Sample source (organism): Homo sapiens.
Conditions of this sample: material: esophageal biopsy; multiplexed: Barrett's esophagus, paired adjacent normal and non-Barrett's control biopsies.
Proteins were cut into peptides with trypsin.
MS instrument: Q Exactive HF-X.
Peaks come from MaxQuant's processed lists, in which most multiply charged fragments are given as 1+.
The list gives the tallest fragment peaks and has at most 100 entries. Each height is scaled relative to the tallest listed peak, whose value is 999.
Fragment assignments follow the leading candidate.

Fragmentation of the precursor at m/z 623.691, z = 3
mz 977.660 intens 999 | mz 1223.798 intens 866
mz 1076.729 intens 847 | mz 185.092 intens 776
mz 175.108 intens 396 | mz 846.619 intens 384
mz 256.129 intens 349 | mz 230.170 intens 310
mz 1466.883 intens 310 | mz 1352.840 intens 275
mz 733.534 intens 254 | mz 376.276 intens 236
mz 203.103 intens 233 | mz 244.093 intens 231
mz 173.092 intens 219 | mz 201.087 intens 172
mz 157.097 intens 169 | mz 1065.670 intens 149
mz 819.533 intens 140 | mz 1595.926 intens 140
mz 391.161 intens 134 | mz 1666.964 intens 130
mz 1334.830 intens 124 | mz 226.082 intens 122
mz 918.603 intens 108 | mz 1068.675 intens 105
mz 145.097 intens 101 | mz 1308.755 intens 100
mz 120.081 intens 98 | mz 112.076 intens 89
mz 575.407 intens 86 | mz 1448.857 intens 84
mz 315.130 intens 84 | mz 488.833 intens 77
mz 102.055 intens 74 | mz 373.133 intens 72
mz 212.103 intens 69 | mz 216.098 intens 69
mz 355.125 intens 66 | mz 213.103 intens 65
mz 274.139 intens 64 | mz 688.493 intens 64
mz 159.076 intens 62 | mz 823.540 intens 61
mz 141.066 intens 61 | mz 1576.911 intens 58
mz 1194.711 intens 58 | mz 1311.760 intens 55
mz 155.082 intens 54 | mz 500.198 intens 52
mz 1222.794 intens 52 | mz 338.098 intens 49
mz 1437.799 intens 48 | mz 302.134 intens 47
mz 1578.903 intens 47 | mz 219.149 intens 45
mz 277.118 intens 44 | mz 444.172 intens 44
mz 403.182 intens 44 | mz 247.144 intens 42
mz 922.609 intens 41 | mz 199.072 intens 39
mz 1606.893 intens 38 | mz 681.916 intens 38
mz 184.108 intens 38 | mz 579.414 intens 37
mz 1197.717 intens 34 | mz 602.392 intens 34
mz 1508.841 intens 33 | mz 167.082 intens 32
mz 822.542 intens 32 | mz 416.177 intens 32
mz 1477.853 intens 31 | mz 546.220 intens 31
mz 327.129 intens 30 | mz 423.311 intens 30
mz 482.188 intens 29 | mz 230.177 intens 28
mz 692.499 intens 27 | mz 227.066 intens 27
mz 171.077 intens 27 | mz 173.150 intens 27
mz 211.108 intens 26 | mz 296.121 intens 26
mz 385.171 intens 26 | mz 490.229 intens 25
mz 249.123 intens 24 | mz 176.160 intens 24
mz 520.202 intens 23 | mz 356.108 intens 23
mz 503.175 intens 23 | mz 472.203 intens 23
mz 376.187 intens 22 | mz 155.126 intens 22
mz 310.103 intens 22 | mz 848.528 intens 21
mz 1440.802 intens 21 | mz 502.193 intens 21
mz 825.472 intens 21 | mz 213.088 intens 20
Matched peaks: 376.276 [y1 +K[TMT6plex]] | 733.534 [y2 +K[TMT6plex]] | 846.619 [y3 +L] | 977.660 [y4 +M] | 1076.729 [y5 +V] | 1223.798 [y6 +F] | 1352.840 [y7 +E] | 1466.883 [y8 +N] | 1595.926 [y9 +E] | 1666.964 [y10 +A] | 203.103 [b2 +TT] | 274.139 [b3 +A] | 403.182 [b4 +E] | 1334.830 [y7-H2O] | 1578.903 [y9-NH3] | 825.472 [y10-NH3^2] | 185.092 [b2-H2O] | 256.129 [b3-H2O] | 385.171 [b4-H2O] | 500.198 [b5-NH3] | 175.108 [a2] | 145.097 [TA-CO internal] | 155.082 [TA-H2O internal] | 173.092 [TA internal] | 201.087 [AE internal] | 216.098 [EN-CO internal] | 219.149 [FV-CO internal] | 226.082 [EN-H2O internal] | 244.093 [EN internal] | 247.144 [FV internal] | 249.123 [EF-CO internal] | 277.118 [EF internal] | 302.134 [TAE internal] | 315.130 [AEN internal] | 355.125 [ENE-H2O internal] | 373.133 [ENE internal] | 376.187 [EFV internal] | 391.161 [NEF internal] | 416.177 [TAEN internal] | 444.172 [AENE internal] | 490.229 [NEFV internal] | 520.202 [ENEF internal] | 602.392 [MLK[TMT6plex] internal] | 102.055 [imm E] | 120.081 [imm F] | 230.170 [intact tag]
Proposed peptide: TTAENEFVMLK[TMT6plex]K[TMT6plex]
Estimated confidence: high, 99%
Modified residues: a TMT 6/10/11-plex tag on K11 and a TMT 6/10/11-plex tag on K12
Elemental formula: C78[13C]8H143N17[15N]2O24S
Explained intensity: 76%
Measured neutral mass: 1868.051 Da
Order not shown by the fragments: none